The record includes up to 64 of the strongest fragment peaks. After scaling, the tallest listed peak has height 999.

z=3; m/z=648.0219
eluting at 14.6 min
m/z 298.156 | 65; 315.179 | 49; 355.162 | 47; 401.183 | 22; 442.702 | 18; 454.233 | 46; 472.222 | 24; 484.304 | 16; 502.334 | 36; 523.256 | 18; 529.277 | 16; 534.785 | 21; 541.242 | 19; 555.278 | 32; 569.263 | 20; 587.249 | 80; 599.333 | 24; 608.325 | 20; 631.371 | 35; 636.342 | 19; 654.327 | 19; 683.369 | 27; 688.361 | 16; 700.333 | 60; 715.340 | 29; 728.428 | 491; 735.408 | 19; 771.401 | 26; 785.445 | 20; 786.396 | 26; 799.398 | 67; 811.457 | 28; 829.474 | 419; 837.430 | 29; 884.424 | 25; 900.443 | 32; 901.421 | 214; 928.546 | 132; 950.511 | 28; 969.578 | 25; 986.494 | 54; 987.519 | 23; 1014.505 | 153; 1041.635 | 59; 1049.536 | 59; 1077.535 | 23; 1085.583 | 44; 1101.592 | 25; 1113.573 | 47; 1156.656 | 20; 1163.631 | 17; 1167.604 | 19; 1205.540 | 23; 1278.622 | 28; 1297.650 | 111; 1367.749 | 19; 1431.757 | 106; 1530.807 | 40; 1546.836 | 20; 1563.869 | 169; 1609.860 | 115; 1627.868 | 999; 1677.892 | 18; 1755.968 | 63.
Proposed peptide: WKPVGM(ox)ADLVTPEQVKK - 99%
Mass error: +2.3 ppm | Explained intensity: 77% | Taxon: Mus musculus | Precursor neutral mass: 1941.044 Da
Annotated peaks: 298.156 [b2-NH3], 315.179 [b2], 355.162 [int. PEQ], 401.183 [int. PVGM(ox)], 442.702 [b8-NH3^2], 472.222 [int. PVGM(ox)A], 502.334 [y4], 587.249 [int. PVGM(ox)AD], 631.371 [y5], 728.428 [y6], 786.396 [b7], 811.457 [y7-H2O], 829.474 [y7], 901.421 [b8], 928.546 [y8], 950.511 [b9-CH4SO], 1014.505 [b9], 1041.635 [y9], 1085.583 [a10], 1113.573 [b10], 1156.656 [y10], 1367.749 [y13-CH4SO], 1431.757 [y13], 1530.807 [y14], 1563.869 [y15-CH4SO], 1609.860 [y15-H2O], 1627.868 [y15], 1755.968 [y16]

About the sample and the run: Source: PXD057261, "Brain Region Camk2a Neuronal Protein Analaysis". The sample material stems from Mus musculus. Proteins were proteolysed with trypsin. The spectra were recorded on timsTOF Pro.